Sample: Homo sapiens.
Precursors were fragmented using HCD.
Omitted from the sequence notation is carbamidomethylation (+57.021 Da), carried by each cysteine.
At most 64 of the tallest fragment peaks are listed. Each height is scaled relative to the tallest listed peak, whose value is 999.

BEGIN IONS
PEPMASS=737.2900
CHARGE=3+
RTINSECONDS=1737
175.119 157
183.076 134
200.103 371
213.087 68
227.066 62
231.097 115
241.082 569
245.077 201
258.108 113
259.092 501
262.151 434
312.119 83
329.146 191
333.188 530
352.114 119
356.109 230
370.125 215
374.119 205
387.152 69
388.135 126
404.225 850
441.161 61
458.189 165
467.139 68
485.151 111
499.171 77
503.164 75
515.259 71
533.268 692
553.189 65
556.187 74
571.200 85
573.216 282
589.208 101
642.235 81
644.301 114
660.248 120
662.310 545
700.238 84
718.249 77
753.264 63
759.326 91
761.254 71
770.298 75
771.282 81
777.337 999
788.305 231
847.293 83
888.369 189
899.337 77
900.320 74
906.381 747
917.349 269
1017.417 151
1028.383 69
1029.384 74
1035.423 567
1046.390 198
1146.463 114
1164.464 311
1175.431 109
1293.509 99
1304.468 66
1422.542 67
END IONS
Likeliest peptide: AQEEDSQEEEEEDEEAASR [99%]
Chemical formula: C84H128N24O46 | Theoretical neutral mass: 2208.8415 Da | Precursor mass error: +3.0 ppm | Matched intensity: 92% | Backbone bonds with an ion: 17 of 18 | Observed mass: 2208.848 Da | Residues the ladder does not order: A1-Q2
Labelled peaks: 175.12 [y1], 262.15 [y2], 333.19 [y3], 404.23 [y4], 533.27 [y5], 662.31 [y6], 777.34 [y7], 906.38 [y8], 1035.42 [y9], 1164.46 [y10], 1293.51 [y11], 1422.54 [y12], 200.10 [b2], 329.15 [b3], 458.19 [b4], 573.22 [b5], 660.25 [b6], 788.31 [b7], 917.35 [b8], 1046.39 [b9], 1175.43 [b10], 1304.47 [b11], 515.26 [y5-H2O], 644.30 [y6-H2O], 759.33 [y7-H2O], 888.37 [y8-H2O], 1017.42 [y9-H2O], 1146.46 [y10-H2O], 183.08 [b2-NH3], 312.12 [b3-NH3], 441.16 [b4-NH3], 556.19 [b5-NH3], 642.24 [b6-H2O], 770.30 [b7-H2O], 771.28 [b7-NH3], 899.34 [b8-H2O], 900.32 [b8-NH3], 1028.38 [b9-H2O], 227.07 [internal-ED-H2O], 231.10 [internal-EE-CO], 241.08 [internal-EE-H2O], 245.08 [internal-ED], 258.11 [internal-QE], 259.09 [internal-EE], 356.11 [internal-EED-H2O], 370.13 [internal-EEE-H2O], 374.12 [internal-EED], 387.15 [internal-QEE], 388.14 [internal-EEE], 503.16 [internal-EEED], 1029.38 [b9-H2O+i]